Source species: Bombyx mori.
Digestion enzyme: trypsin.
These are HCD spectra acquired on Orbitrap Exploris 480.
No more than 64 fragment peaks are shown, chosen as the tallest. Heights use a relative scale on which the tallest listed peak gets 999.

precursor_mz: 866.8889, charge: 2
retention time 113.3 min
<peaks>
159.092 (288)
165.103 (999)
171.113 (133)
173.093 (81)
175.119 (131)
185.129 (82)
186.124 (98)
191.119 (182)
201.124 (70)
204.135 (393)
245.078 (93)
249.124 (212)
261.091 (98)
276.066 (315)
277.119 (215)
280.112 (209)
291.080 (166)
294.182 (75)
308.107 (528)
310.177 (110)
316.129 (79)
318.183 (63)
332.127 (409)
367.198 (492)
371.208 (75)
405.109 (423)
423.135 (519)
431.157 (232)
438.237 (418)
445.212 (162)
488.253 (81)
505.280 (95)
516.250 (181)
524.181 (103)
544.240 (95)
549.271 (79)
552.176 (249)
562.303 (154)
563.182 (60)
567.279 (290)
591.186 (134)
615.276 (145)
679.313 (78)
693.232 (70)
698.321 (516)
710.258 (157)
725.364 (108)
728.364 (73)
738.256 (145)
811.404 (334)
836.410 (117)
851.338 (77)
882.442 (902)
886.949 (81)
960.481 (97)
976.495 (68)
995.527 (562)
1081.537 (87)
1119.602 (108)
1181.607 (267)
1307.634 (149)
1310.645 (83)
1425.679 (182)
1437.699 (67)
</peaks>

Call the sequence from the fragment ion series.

The neutral mass is 1731.763 Da for the 2+ precursor at m/z 866.8889.

From the C-terminus, the y series, with water plus one proton (19.018) as its origin:
y2 204.135: +185.117 = possibly G + K (order not shown)
y3 367.198: +163.063 = Y
y4 438.237: +71.039 = A
y5 567.279: +129.042 = E
y6 698.321: +131.042 = M
y7 811.404: +113.083 = L/I
y8 882.442: +71.038 = A
y9 995.527: +113.085 = L/I
y10 1181.607: +186.080 = W
y11 1310.645: +129.038 = E
y12 1425.679: +115.034 = D
The whole peptide (MH+) lies 307.09 above the last y ion, matching possibly C(+57.02) + F (order not shown)

b series read N-terminus first; origin at a proton (1.007):
b2 308.107: +307.100 = possibly C(+57.02) + F (order not shown)
b3 423.135: +115.028 = D
b4 552.176: +129.041 = E
b5 738.256: +186.080 = W
b6 851.338: +113.082 = L/I

Combined: {307.100}DEWLALMEAY{185.117}. These steps give only the mass of each gap. Read L as L or I.

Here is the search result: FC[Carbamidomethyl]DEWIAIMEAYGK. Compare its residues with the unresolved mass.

- FC[Carbamidomethyl]: calculated 307.099, observed 307.100
- GK: calculated 185.116, observed 185.117
Calculated mass 1731.764 Da; observed 1731.763 Da.

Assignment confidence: firm, 99%
Explained peaks: 159.092 imm(W); 185.129 int. IA; 186.124 y2-H2O+; 204.135 y2+; 245.078 int. DE; 261.091 int. ME; 276.066 int. C[Carbamidomethyl]D; 280.112 a2+; 308.107 b2+; 316.129 int. EW; 332.127 int. MEA; 367.198 y3+; 371.208 int. WIA; 405.109 int. C[Carbamidomethyl]DE; 423.135 b3+; 431.157 int. DEW; 438.237 y4+; 445.212 int. AIME; 524.181 a4+; 544.240 int. DEWI; 549.271 y5-H2O+; 552.176 b4+; 567.279 y5+; 591.186 int. C[Carbamidomethyl]DEW; 698.321 y6+; 710.258 a5+; 738.256 b5+; 811.404 y7+; 851.338 b6+; 882.442 y8+; 995.527 y9+; 1181.607 y10+; 1310.645 y11+; 1425.679 y12+